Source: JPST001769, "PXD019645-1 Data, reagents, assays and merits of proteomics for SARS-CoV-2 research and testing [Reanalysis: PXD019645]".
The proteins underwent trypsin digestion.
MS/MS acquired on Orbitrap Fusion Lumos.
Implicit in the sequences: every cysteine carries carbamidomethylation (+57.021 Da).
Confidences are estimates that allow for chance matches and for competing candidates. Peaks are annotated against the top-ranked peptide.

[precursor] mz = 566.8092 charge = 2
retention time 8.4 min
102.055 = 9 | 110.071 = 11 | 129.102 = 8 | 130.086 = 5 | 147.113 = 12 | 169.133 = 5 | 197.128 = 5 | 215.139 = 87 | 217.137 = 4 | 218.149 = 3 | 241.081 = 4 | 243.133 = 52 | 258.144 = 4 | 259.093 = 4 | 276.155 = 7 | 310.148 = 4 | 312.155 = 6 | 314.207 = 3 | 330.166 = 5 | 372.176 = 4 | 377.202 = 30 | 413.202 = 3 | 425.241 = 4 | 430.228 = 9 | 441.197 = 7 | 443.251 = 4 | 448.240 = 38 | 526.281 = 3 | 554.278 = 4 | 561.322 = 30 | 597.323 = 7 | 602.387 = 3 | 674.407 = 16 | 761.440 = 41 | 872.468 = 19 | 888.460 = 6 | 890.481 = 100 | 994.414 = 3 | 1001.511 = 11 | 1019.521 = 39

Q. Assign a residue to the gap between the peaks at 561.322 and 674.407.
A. The two peaks differ by 113.085; this matches leucine or isoleucine (L/I), residue mass 113.084.

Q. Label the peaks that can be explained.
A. 102.055 [imm(E)], 129.102 [y1-H2O], 130.086 [y1-NH3], 147.113 [y1], 215.139 [a2], 241.081 [internal EE-H2O], 243.133 [b2], 258.144 [y2-H2O], 259.093 [internal EE], 276.155 [y2], 312.155 [internal ESL-H2O], 314.207 [internal SLL], 330.166 [internal ESL], 372.176 [b3], 377.202 [y3], 430.228 [y4-H2O], 441.197 [b4-H2O], 443.251 [internal ESLL], 448.240 [y4], 554.278 [b5-H2O], 561.322 [y5], 674.407 [y6], 761.440 [y7], 872.468 [y8-H2O], 890.481 [y8], 1001.511 [y9-H2O], 1019.521 [y9]

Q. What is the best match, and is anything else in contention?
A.
* LEESLLATEK, probability 99%